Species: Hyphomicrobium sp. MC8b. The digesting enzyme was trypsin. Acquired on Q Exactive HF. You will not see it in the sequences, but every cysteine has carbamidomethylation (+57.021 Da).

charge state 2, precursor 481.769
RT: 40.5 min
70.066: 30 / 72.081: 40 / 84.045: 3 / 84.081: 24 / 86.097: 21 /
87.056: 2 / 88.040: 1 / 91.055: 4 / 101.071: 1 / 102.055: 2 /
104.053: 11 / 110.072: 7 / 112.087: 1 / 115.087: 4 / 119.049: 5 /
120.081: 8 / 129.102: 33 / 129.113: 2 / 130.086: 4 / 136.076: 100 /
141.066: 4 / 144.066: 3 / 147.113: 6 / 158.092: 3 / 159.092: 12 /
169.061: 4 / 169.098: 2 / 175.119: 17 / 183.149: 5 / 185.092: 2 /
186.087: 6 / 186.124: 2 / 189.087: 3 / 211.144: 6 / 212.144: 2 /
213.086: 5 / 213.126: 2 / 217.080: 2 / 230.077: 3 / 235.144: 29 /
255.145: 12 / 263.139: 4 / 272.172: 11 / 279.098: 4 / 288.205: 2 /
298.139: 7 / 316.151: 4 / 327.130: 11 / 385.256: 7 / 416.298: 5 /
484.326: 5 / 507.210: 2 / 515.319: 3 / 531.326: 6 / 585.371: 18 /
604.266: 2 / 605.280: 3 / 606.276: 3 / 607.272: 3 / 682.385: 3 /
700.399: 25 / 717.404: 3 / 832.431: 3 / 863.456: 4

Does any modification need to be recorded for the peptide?
Negative.

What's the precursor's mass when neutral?
In daltons, 961.523, from (m/z − 1.00728) × 2.

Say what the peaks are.
* 70.066 = immonium P
* 72.081 = immonium V
* 86.097 = immonium L/I
* 88.040 = immonium D
* 112.087 = immonium R-NH3
* 129.113 = immonium R
* 136.076 = immonium Y
* 158.092 = y1-NH3
* 175.119 = y1
* 183.149 = internal IP-CO
* 189.087 = internal DT-CO
* 211.144 = internal IP
* 217.080 = internal DT
* 235.144 = a2
* 255.145 = y2-NH3
* 263.139 = b2
* 272.172 = y2
* 279.098 = internal YD
* 298.139 = internal DTV-H2O
* 316.151 = internal DTV
* 385.256 = y3
* 484.326 = y4
* 585.371 = y5
* 682.385 = y6-H2O
* 700.399 = y6
* 863.456 = y7

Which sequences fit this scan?
VYDTVIPR
Estimated confidence: very strong
Probably co-isolated: MDWDKLR [z=2] - y2 288.205, y3 416.298, y4 531.326, y5 717.404, y6 832.431